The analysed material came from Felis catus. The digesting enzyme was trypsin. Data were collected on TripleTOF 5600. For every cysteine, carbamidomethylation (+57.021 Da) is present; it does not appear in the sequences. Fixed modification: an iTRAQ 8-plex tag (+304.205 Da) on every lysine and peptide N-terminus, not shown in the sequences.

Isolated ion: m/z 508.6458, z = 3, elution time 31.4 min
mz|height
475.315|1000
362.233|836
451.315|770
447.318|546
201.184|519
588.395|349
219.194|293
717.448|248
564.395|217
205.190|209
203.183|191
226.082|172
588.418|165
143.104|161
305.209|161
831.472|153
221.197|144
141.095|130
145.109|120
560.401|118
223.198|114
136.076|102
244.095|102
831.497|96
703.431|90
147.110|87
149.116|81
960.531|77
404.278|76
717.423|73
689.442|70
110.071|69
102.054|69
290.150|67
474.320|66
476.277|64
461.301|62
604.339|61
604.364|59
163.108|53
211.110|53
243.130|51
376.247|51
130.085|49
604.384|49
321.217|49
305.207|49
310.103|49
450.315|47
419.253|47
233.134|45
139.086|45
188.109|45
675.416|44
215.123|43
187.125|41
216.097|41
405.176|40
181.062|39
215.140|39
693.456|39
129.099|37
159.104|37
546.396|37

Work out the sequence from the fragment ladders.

Neutral precursor mass: 1522.916 Da, from m/z 508.6458 at charge 3+.

The y series is read from the C-terminus and starts from water plus a proton (19.018):
y1 451.315: +432.297 = K(+304.21)
y2 564.395: +113.080 = L/I
y3 693.456: +129.061 = E
What remains between the final y ion and the whole peptide (MH+)? 830.47 = residues not identified by this step

b ladder, starting at 1.007 for a proton, read from the N-terminus:
b1 362.233: +361.226 = G with the terminal +304.21
b2 475.315: +113.082 = L/I
b3 588.395: +113.080 = L/I
b4 717.448: +129.053 = E
b5 831.497: +114.049 = N
b6 960.531: +129.034 = E
Gap between the last b ion and the whole peptide (MH+, less water): 545.38 = a gap that fits K(+304.21) + L/I (order open)

Match = GLLENELK, mass (calc.) = 1522.918 Da. Note that the steps do not separate L from I.

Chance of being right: 99%
Fragment annotation: y1 (451.315); y2 (564.395); y3 (693.456); b1 (362.233); b2 (475.315); b3 (588.395); b4 (717.448); b5 (831.497); b6 (960.531); a2 (447.318); a3 (560.401); E immonium (102.054)